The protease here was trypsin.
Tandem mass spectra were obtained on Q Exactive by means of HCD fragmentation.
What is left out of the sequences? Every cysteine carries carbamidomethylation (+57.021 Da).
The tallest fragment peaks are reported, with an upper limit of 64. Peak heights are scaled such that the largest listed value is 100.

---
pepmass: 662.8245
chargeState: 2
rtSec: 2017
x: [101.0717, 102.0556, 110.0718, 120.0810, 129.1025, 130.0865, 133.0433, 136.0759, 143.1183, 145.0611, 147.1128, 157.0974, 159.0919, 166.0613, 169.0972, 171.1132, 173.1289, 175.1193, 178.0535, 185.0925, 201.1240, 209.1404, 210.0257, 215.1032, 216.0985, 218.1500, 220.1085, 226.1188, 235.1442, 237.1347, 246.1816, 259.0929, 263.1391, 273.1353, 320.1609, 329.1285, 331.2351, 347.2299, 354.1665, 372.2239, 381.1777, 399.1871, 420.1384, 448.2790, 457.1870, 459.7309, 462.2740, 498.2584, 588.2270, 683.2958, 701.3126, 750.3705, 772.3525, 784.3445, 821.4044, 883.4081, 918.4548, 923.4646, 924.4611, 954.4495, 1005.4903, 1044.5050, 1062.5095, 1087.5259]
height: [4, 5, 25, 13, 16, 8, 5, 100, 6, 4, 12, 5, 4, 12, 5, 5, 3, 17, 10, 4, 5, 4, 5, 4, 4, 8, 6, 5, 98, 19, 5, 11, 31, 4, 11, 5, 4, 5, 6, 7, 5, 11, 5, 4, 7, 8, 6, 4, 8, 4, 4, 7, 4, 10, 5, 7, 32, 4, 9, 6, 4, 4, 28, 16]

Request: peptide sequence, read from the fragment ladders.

The precursor m/z of 662.8245 at charge 2+ translates to a neutral mass of 1323.634 Da.

Reading from the C-terminal end, the y series starts at water plus a proton (19.018):
y1 147.1128: +128.0950 = K
y2 218.1500: +71.0372 = A
y3 331.2351: +113.0851 = L/I
y4 462.2740: +131.0389 = M
y6 750.3705: +288.0965 = perhaps C(+57.02) + Q (order unknown)
y7 821.4044: +71.0339 = A
y8 918.4548: +97.0504 = P
y9 1005.4903: +87.0355 = S
y10 1062.5095: +57.0192 = G
Remainder from the last y ion to MH+: 262.13 = perhaps V + Y (order unknown)

Take a proton (1.007) as the start and read the b series from the N-terminus:
b2 263.1391: +262.1318 = perhaps V + Y (order unknown)
b3 320.1609: +57.0218 = G

Combined: <gap 262.1318>GSPA<gap 288.0965>MLAK. These steps give only the mass of each gap. Each L may be isoleucine.

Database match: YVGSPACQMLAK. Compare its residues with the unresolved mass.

262.1318 = YV (calculated 262.132)
288.0965 = C[Carbamidomethyl]Q (calculated 288.089)
Peptide mass: 1323.632 Da (calculated).

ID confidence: near certain, 99%
Assigned peaks: [(147.1128, "y1"), (218.1500, "y2"), (331.2351, "y3"), (462.2740, "y4"), (750.3705, "y6"), (821.4044, "y7"), (918.4548, "y8"), (459.7309, "y8 2+"), (1005.4903, "y9"), (1062.5095, "y10"), (263.1391, "b2"), (320.1609, "b3"), (129.1025, "y1-H2O"), (130.0865, "y1-NH3"), (201.1240, "y2-NH3"), (1044.5050, "y10-H2O"), (235.1442, "a2"), (145.0611, "int(GS)"), (157.0974, "int(VG)"), (169.0972, "int(PA)"), (185.0925, "int(SP)"), (329.1285, "int(PAC)"), (420.1384, "int(CQM)"), (457.1870, "int(PACQ)"), (588.2270, "int(PACQM)"), (701.3126, "int(PACQML)"), (101.0717, "imm Q"), (133.0433, "imm C(cam)"), (136.0759, "imm Y")]
Likely co-fragmented peptide: EEIAVTGSGCFR, 2+, precursor 663.31. Ions: y1 175.1193, b2 259.0929, y6 683.2958, y7 784.3445, y8 883.4081, y9 954.4495